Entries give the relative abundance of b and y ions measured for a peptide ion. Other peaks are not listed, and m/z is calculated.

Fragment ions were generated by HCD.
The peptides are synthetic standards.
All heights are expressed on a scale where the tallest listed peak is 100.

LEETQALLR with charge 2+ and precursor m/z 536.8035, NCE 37
175.1190 27 y1
243.1339 44 b2
288.2030 15 y2
372.1765 3 b3
401.2871 14 y3
472.3242 34 y4
473.2242 1 b4
600.3828 26 y5
701.4304 53 y6
830.4730 100 y7
959.5156 37 y8

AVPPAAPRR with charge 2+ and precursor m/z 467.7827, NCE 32
171.1128 3 b2
175.1190 7 y1
285.6772 1 y5++
334.2036 20 y6++
382.7299 100 y7++
428.2728 2 y3
570.3470 2 y5
667.3998 9 y6
764.4526 5 y7

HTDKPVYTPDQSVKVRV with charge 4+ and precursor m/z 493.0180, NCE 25
339.6821 29 b6++
408.2585 43 y7++
482.2358 14 b4
496.6121 29 y13+++
501.3507 29 y4
514.2984 100 y9++
564.8222 43 y10++
577.7775 29 b10++
611.3353 29 y16+++
646.3539 57 y11++

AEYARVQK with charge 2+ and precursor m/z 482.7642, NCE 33
147.1128 19 y1
201.0870 34 b2
275.1714 2 y2
301.1927 2 y5++
364.1503 3 b3
382.7243 26 y6++
447.2456 11 y7++
530.3409 10 y4
591.2885 12 b5
601.3780 38 y5
690.3569 6 b6
764.4413 100 y6
818.4155 13 b7
893.4839 14 y7

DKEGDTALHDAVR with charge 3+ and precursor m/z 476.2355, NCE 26
175.1190 5 y1
244.1292 14 b2
299.1588 27 y5++
345.2245 10 y3
355.7008 8 y6++
373.1718 10 b3
391.2194 3 y7++
441.7432 29 y8++
460.2514 27 y4
484.2276 6 b9++
499.2567 7 y9++
527.7675 56 y10++
541.7411 4 b10++
545.2202 7 b5
577.2596 2 b11++
592.2888 100 y11++
597.3104 35 y5
646.2679 2 b6
710.3944 10 y6
717.3050 10 b7
781.4315 5 y7
830.3890 8 b8

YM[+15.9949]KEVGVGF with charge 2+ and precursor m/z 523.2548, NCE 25
166.0863 35 y1
223.1077 100 y2
311.1060 16 b2
322.1761 5 y3
362.6703 1 b6++
379.1976 8 y4
412.2046 9 b7++
439.2010 3 b3
440.7153 10 b8++
441.7231 2 y8++
478.2660 4 y5
568.2436 6 b4
607.3086 2 y6
667.3120 17 b5
724.3334 15 b6
735.4036 43 y7
823.4019 58 b7
880.4233 17 b8
882.4390 15 y8